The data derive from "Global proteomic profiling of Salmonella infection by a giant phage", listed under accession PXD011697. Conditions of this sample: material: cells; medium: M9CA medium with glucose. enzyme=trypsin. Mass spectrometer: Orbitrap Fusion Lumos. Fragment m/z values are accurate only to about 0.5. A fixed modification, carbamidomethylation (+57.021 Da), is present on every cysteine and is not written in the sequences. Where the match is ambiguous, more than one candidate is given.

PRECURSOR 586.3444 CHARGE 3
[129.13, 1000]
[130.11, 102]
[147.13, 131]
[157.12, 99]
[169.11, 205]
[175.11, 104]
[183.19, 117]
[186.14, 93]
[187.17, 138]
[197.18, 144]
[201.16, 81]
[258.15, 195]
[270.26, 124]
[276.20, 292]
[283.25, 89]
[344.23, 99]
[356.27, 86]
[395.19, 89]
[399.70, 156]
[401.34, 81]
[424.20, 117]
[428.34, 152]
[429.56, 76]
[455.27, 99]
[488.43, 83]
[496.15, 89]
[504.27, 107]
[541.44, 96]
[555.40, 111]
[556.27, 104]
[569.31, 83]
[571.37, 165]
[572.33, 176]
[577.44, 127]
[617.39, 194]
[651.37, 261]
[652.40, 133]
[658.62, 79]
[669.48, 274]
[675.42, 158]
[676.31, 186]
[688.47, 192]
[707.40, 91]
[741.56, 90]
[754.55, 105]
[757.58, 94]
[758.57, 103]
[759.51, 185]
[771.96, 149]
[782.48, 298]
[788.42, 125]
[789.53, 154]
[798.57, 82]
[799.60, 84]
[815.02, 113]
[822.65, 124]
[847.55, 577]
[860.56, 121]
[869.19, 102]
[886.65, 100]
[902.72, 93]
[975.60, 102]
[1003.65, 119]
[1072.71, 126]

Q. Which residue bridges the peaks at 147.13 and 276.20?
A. The spacing of 129.07 matches glutamate (E), whose residue mass is 129.04.

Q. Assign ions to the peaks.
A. y_1 (147.13), y_2 (276.20), y_4 (504.27), y_5 (651.37), y_7 (847.55), y_7 2+ (424.20), y_8 (975.60), y_8 2+ (488.43), y_13 2+ (758.57), y_14 2+ (815.02), b_3 (356.27), b_6 (669.48), b_7 (782.48), b_13 2+ (741.56), y_1-H2O (129.13), y_2-H2O (258.15)

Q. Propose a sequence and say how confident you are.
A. KLNAELIKPVFLDEK, 99%